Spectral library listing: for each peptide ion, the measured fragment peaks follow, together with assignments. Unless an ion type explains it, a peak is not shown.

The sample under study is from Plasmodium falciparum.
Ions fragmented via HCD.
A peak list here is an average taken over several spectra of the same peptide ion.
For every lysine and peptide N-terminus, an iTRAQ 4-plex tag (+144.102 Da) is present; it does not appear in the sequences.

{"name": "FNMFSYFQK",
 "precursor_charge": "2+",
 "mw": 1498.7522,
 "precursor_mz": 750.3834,
 "m_z": [136.08, 145.11, 217.10, 235.11, 264.18, 279.12, 291.21, 292.18, 378.22, 380.16, 393.16, 398.17, 401.26, 402.25, 406.22, 419.27, 509.27, 537.26, 566.34, 656.33, 684.33, 729.40, 753.35, 771.35, 799.41, 816.44, 916.41, 963.50, 1094.54, 1208.59],
 "relInt": [34, 44, 3, 3, 5, 3, 100, 10, 4, 4, 6, 3, 20, 49, 41, 17, 25, 34, 54, 10, 15, 22, 14, 8, 3, 33, 6, 18, 4, 3],
 "annotation": ["Imm-Y", "tag ion", "FS-H2O internal", "FS internal", "a1", "MF internal", "y1", "b1", "a2", "FSY-H2O internal", "NMF internal", "FSY internal", "y2-H2O", "y2-NH3", "b2", "y2", "a3", "b3", "y3", "a4", "b4", "y4", "b5-H2O", "b5", "y5-NH3", "y5", "b6-H2O", "y6", "y7", "y8"]}
Conf.: almost certain, 99%

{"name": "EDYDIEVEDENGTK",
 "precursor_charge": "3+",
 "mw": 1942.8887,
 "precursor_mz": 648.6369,
 "m_z": [136.08, 145.11, 201.12, 217.08, 226.08, 227.07, 229.12, 243.13, 244.09, 245.08, 246.16, 274.15, 291.21, 344.14, 374.25, 389.18, 392.26, 431.27, 449.28, 524.25, 546.30, 552.24, 563.32, 667.27, 674.36, 675.34, 692.37, 752.36, 780.35, 790.37, 807.39, 881.40, 891.39, 909.39, 919.41],
 "relInt": [10, 17, 10, 7, 3, 8, 7, 2, 2, 10, 4, 8, 51, 4, 2, 20, 15, 5, 40, 4, 8, 13, 13, 100, 5, 7, 6, 4, 27, 4, 7, 3, 2, 34, 4],
 "annotation": ["Imm-Y", "tag ion", "DI-CO internal", "ED-CO internal", "EN-H2O internal", "ED-H2O internal", "DI internal", "IE internal", "EN internal", "ED internal", "a1", "b1", "y1", "VED internal", "y2-H2O", "b2", "y2", "y3-H2O", "y3", "a3", "y4-NH3", "b3", "y4", "b4", "y5-H2O", "y5-NH3", "y5", "a5", "b5", "y6-NH3", "y6", "a6", "b6-H2O", "b6", "y7-NH3"]}
Conf.: almost certain, 99%

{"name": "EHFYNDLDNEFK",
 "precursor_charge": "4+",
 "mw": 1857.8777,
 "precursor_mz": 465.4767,
 "m_z": [102.06, 110.07, 136.08, 145.11, 201.12, 202.08, 219.65, 229.12, 230.08, 246.16, 274.15, 274.19, 278.12, 279.65, 283.15, 285.14, 291.22, 311.14, 343.16, 361.18, 383.22, 393.14, 411.21, 418.20, 438.29, 458.19, 467.20, 475.71, 530.29, 540.21, 549.32, 558.28, 567.33, 581.26, 589.77, 693.35, 721.35, 835.39, 950.42],
 "relInt": [12, 5, 34, 9, 6, 2, 2, 3, 6, 1, 4, 2, 3, 7, 4, 2, 100, 2, 2, 6, 3, 5, 25, 14, 37, 2, 11, 47, 6, 2, 4, 18, 3, 2, 3, 2, 4, 2, 8],
 "annotation": ["Imm-E", "Imm-H", "Imm-Y", "tag ion", "DL-CO internal", "ND-CO internal", "y2++", "DL internal", "ND internal", "a1", "b1", "y1-NH3", "YN internal", "b3++", "FY-CO internal", "HF internal", "y1", "FY internal", "NDL internal", "b4++", "a2", "YND internal", "b2", "b5++", "y2", "NDLD internal", "b6-NH3++", "b6++", "a3", "FYND internal", "y3-H2O", "b3", "y3", "b8-NH3++", "b8++", "a4", "b4", "b5", "b6"]}
Conf.: almost certain, 99%